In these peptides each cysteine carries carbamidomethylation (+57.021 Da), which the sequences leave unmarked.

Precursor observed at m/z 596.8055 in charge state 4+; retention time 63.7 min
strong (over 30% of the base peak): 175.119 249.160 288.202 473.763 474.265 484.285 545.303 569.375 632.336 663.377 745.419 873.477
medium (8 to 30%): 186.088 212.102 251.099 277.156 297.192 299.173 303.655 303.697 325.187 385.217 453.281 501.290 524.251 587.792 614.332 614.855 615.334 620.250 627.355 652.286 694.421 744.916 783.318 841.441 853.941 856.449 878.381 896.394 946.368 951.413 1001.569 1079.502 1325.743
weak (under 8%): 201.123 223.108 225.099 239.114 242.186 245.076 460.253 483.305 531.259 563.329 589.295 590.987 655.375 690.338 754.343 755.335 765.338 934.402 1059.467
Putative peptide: IYYTHSMYPGGLKQISAGELR [99%]
Formula: C108H166N28O31S
Precursor error: -2.7 ppm
Share of listed intensity explained: 60%
Backbone bonds with an ion: 13 of 20
Source protein: Large ribosomal subunit protein uL13 (rplM, A0AAX1K2P0)
Organism: Streptococcus mutans
Residues whose order the peaks leave open: I1-Y2, Y3-H5, S6-M7, G10-L12, G18-E19
Peak labels: y1 +R 175.119, y2 +L 288.202, y4 +GE 474.265, y5 +A 545.303, y6 +S 632.336, y7 +I 745.419, y8 +Q 873.477, y9 +K 1001.569, y9(2+) 501.290, y12(2+) +GGL 614.855, y13 +P 1325.743, y13(2+) 663.377, y14(2+) +Y 744.916, y16(2+) +SM 853.941, b2 +IY 277.156, b7 896.394, b8 +Y 1059.467, y6-H2O 614.332, y8-NH3 856.449, b7-H2O 878.381, a2 249.160, IS internal 201.123, PGG internal 212.102, HS internal 225.099, TH internal 239.114, LK internal 242.186, PGGL internal 325.187, PGGLK internal 453.281

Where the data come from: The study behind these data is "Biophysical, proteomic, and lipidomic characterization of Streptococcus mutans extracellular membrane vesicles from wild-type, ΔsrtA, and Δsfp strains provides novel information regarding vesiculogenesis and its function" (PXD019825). The specimen is from Streptococcus mutans serotype C. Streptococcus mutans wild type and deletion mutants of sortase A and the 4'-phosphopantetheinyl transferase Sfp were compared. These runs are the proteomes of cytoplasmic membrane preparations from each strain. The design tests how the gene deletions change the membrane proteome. Experimental condition: material: cytoplasmic membrane; medium: Terleckyj defined medium; genotype: wild type. Proteolytic enzyme: trypsin. Acquisition was done on Q Exactive HF.